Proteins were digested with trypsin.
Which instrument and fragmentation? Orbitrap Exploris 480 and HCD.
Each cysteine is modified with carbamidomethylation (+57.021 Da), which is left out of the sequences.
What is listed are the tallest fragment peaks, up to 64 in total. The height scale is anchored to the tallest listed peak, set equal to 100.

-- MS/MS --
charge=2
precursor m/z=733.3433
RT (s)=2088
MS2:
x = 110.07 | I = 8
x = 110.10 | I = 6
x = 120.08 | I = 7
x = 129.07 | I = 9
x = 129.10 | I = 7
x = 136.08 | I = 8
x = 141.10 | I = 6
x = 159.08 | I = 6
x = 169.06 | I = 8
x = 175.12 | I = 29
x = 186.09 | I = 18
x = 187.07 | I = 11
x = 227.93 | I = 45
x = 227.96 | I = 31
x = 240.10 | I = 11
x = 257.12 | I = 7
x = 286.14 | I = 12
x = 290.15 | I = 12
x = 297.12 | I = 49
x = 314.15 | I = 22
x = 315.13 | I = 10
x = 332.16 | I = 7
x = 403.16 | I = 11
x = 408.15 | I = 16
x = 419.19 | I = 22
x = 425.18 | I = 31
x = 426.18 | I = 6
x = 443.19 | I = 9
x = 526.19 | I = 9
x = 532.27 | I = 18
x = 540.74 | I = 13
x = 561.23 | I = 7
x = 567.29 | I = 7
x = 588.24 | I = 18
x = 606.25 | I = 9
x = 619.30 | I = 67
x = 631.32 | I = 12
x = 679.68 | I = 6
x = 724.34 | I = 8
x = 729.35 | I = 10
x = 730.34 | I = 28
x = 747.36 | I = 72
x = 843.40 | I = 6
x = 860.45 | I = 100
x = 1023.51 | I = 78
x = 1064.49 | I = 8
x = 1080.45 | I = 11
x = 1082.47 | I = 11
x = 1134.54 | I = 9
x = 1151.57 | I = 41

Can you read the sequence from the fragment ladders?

The neutral mass calculated from the precursor m/z 733.3433 and charge 2+ is 1464.672 Da.

y series read C-terminus first; origin at water plus a proton (19.018):
y1 175.12: +156.10 = R
y2 290.15: +115.03 = D
y3 419.19: +129.04 = E
y4 532.27: +113.08 = L/I
y5 619.30: +87.03 = S
y6 747.36: +128.06 = Q
y7 860.45: +113.09 = L/I
y8 1023.51: +163.06 = Y
y9 1151.57: +128.06 = Q
From: last y ion; to: whole peptide (MH+); difference: 314.11 = an unread stretch

We read the b series from the N-terminus, starting from a proton (1.007):
b? 187.07: +186.06 = a gap (could be W, or A + D, or E + G, in either order)
b? 315.13: +128.06 = Q
b? 443.19: +128.06 = Q
b? 606.25: +163.06 = Y

Reading, N- to C-terminus: <gap 186.06>QQYLQSLEDR (unresolved stretches are given as masses). I and L are not distinguished.

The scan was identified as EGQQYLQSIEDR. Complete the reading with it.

EG accounts for the 186.06 gap (calc. 186.064).
Its calculated mass is 1464.684 Da, and the precursor gives 1464.672.

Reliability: 90%
Interpreted peaks: 860.45 y7, 1023.51 y8, 747.36 y6, 619.30 y5, 297.12 b3-H2O, 1151.57 y9, 425.18 b4-H2O, 175.12 y1, 730.34 y6-NH3, 419.19 y3, 314.15 GQQ internal, 588.24 b5-H2O, 186.09 GQ internal, 532.27 y4, 290.15 y2, 631.32 y10-H2O++, 187.07 b2, 729.35 y6-H2O, 315.13 b3, 606.25 b5, 1134.54 y9-NH3, 443.19 b4, 169.06 b2-H2O, 724.34 precursor-H2O++, 136.08 immonium Y, 567.29 y9-H2O++, 257.12 QQ internal, 159.08 a2